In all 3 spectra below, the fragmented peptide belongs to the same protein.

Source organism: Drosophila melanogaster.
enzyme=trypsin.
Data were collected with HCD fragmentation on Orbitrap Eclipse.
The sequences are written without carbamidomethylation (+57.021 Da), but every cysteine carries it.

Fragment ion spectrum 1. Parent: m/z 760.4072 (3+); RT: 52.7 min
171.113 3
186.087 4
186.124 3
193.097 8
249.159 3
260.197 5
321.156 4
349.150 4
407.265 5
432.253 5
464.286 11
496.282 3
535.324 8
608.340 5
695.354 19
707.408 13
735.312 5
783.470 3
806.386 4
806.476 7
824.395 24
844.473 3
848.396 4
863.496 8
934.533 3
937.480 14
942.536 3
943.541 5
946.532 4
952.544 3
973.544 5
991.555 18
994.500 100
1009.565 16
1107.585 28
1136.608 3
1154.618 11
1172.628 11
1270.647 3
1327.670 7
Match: EPGKTLVVGAGYIGLECAGFLK
Chance of being right: 99%
Fragment matches:
171.113 3 [internal-IG]
186.087 4 [internal-GAG]
186.124 3 [internal-GK]
193.097 8 [unassigned]
249.159 3 [unassigned]
260.197 5 [y2]
321.156 4 [unassigned]
349.150 4 [internal-GAGY]
407.265 5 [y3]
432.253 5 [b9-H2O^2]
464.286 11 [y4]
496.282 3 [b11-H2O^2]
535.324 8 [y5]
608.340 5 [b6-H2O]
695.354 19 [y6]
707.408 13 [b7-H2O]
735.312 5 [unassigned]
783.470 3 [unassigned]
806.386 4 [y7-H2O]
806.476 7 [b8-H2O]
824.395 24 [y7]
844.473 3 [unassigned]
848.396 4 [unassigned]
863.496 8 [b9-H2O]
934.533 3 [b10-H2O]
937.480 14 [y8]
942.536 3 [unassigned]
943.541 5 [unassigned]
946.532 4 [unassigned]
952.544 3 [b10]
973.544 5 [unassigned]
991.555 18 [b11-H2O]
994.500 100 [y9]
1009.565 16 [b11]
1107.585 28 [y10]
1136.608 3 [unassigned]
1154.618 11 [b12-H2O]
1172.628 11 [b12]
1270.647 3 [y11]
1327.670 7 [y12]

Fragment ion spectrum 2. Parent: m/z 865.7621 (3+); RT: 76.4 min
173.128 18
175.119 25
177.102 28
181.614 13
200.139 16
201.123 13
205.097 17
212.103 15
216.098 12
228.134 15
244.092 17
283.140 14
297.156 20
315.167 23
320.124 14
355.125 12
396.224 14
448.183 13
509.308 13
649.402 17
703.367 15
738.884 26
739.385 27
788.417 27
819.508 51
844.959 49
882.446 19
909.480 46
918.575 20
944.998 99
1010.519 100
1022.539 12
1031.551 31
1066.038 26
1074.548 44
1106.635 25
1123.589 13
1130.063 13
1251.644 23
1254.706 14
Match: GFDQQMAELVAASMEERGIPFLR
Chance of being right: 99%
Fragment matches:
173.128 18 [unassigned]
175.119 25 [y1]
177.102 28 [a2]
181.614 13 [unassigned]
200.139 16 [unassigned]
201.123 13 [unassigned]
205.097 17 [b2]
212.103 15 [unassigned]
216.098 12 [internal-DQ-CO]
228.134 15 [unassigned]
244.092 17 [internal-DQ]
283.140 14 [unassigned]
297.156 20 [unassigned]
315.167 23 [unassigned]
320.124 14 [b3]
355.125 12 [unassigned]
396.224 14 [unassigned]
448.183 13 [b4]
509.308 13 [unassigned]
649.402 17 [unassigned]
703.367 15 [y12^2]
738.884 26 [y13^2]
739.385 27 [y13^2 M+1]
788.417 27 [y14^2]
819.508 51 [unassigned]
844.959 49 [y15^2]
882.446 19 [unassigned]
909.480 46 [y16^2]
918.575 20 [unassigned]
944.998 99 [y17^2]
1010.519 100 [y18^2]
1022.539 12 [unassigned]
1031.551 31 [unassigned]
1066.038 26 [y19-NH3^2]
1074.548 44 [y19^2]
1106.635 25 [unassigned]
1123.589 13 [unassigned]
1130.063 13 [y20-NH3^2]
1251.644 23 [unassigned]
1254.706 14 [unassigned]

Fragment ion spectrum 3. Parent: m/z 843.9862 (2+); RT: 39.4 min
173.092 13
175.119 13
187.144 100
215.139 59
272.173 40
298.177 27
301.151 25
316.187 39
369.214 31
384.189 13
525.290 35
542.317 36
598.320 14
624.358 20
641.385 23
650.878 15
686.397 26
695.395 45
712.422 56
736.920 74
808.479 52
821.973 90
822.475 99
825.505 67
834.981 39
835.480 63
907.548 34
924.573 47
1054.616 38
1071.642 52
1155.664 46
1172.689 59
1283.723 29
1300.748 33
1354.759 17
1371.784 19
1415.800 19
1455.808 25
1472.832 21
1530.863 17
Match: TITAQTFVIAVGGRPR
Chance of being right: 99%
Fragment matches:
173.092 13 [internal-TA]
175.119 13 [y1]
187.144 100 [a2]
215.139 59 [b2]
272.173 40 [y2]
298.177 27 [b3-H2O]
301.151 25 [internal-TAQ]
316.187 39 [b3]
369.214 31 [b4-H2O]
384.189 13 [unassigned]
525.290 35 [y5-NH3]
542.317 36 [y5]
598.320 14 [b6-H2O]
624.358 20 [y6-NH3]
641.385 23 [y6]
650.878 15 [y12^2]
686.397 26 [y13^2]
695.395 45 [y7-NH3]
712.422 56 [y7]
736.920 74 [y14^2]
808.479 52 [y8-NH3]
821.973 90 [unassigned]
822.475 99 [unassigned]
825.505 67 [y8]
834.981 39 [precursor-H2O^2]
835.480 63 [precursor-NH3^2]
907.548 34 [y9-NH3]
924.573 47 [y9]
1054.616 38 [y10-NH3]
1071.642 52 [y10]
1155.664 46 [y11-NH3]
1172.689 59 [y11]
1283.723 29 [y12-NH3]
1300.748 33 [y12]
1354.759 17 [y13-NH3]
1371.784 19 [y13]
1415.800 19 [b14]
1455.808 25 [y14-NH3]
1472.832 21 [y14]
1530.863 17 [unassigned]

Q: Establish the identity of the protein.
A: Thioredoxin reductase 1, mitochondrial (Trxr1, P91938).

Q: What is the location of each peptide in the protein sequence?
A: TITAQTFVIAVGGRPR (253-268), EPGKTLVVGAGYIGLECAGFLK (291-312), GFDQQMAELVAASMEERGIPFLR (329-351).

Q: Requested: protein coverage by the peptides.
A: covered=61; length=596 residues; coverage=10%